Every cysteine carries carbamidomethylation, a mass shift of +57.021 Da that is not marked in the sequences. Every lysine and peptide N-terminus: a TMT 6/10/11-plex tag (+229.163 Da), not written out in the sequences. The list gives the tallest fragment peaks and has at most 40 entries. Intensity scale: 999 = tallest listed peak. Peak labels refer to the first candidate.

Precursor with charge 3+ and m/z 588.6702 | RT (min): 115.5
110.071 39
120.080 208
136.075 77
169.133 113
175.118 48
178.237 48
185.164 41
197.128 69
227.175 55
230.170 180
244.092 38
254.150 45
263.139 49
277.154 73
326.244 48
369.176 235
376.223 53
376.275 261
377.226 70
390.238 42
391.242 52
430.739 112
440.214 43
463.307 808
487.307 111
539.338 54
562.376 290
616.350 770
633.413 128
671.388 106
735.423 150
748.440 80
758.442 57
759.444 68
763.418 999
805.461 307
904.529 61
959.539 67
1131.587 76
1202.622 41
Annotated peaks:
mz,ion
376.275,y1 +K
463.307,y2 +S
562.376,y3 +V
633.413,y4 +A
748.440,y5 +D
805.461,y6 +G
904.529,y7 +V
487.307,b3 +GSL
616.350,b4 +E
763.418,b5 +F
959.539,b7 +PV
1131.587,b9 +GD
1202.622,b10 +A
735.423,a5
169.133,internal PV-CO
197.128,internal PV
244.092,internal GDA
254.150,internal PVG
369.176,internal PVGD
440.214,internal PVGDA
120.080,imm. F
230.170,cleaved tag
Suggested sequence: GSLEFPVGDAVSK
P(correct): 99%
Modified residues: only the fixed ones
Mass error: +0.9 ppm
Share of listed intensity explained: 82%
Bond coverage: 10 of 12
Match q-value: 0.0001
Order taken from the database: G1-L3

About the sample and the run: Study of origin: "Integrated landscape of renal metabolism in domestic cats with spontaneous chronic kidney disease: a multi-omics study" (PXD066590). Origin (species): Felis catus. Sample details: material: kidney medulla. Proteins were subjected to digestion with trypsin. Data acquired on Orbitrap Fusion Lumos.